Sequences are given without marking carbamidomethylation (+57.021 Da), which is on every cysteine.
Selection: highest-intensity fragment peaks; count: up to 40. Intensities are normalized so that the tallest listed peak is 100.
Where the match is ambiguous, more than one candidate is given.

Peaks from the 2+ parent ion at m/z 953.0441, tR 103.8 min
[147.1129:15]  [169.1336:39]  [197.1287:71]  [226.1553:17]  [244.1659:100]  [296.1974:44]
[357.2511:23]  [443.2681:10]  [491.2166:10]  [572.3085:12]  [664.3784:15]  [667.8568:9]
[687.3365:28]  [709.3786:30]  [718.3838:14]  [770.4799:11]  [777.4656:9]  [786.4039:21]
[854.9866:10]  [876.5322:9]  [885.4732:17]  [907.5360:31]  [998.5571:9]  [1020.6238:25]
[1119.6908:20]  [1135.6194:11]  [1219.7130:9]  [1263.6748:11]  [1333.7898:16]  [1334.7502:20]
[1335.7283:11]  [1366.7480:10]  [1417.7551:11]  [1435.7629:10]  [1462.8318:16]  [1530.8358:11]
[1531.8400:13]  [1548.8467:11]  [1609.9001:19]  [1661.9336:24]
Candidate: PVVFEDVVLHQATILPK - 99%
Modifications: none; Formula: C90H145N21O24; Share of listed intensity explained: 90%; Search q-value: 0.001; Protein: Fatty acid synthase (FASN, P49327); Residues: 911-927; Taxon: Homo sapiens; Peptide ends: one end was not made by the enzyme; Order not shown by the fragments: P1-V2
Peak assignments: 147.1129 is y1, 169.1336 is a2, 197.1287 is b2, 226.1553 is y2-18, 244.1659 is y2, 296.1974 is b3, 357.2511 is y3, 443.2681 is b4, 491.2166 is internal-VFED, 572.3085 is b5, 667.8568 is b12^2, 687.3365 is b6, 709.3786 is b13-18^2, 718.3838 is b13^2, 770.4799 is y7, 786.4039 is b7, 854.9866 is y15^2, 885.4732 is b8, 907.5360 is y8, 998.5571 is b9, 1020.6238 is y9, 1119.6908 is y10, 1135.6194 is b10, 1263.6748 is b11, 1333.7898 is y12, 1417.7551 is b13-18, 1435.7629 is b13, 1462.8318 is y13, 1530.8358 is b14-18, 1531.8400 is b14-18 iso1, 1548.8467 is b14, 1609.9001 is y14, 1661.9336 is b15

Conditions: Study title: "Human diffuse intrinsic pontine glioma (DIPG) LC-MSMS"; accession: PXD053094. Sample from Homo sapiens. Conditions of this sample: material: anti-Flag immunoprecipitate from whole-cell lysate; extract: Flag affinity pull-down, SDS-PAGE gel bands. Protease for the digest: trypsin. Fragmentation: HCD; instrument: Q Exactive HF.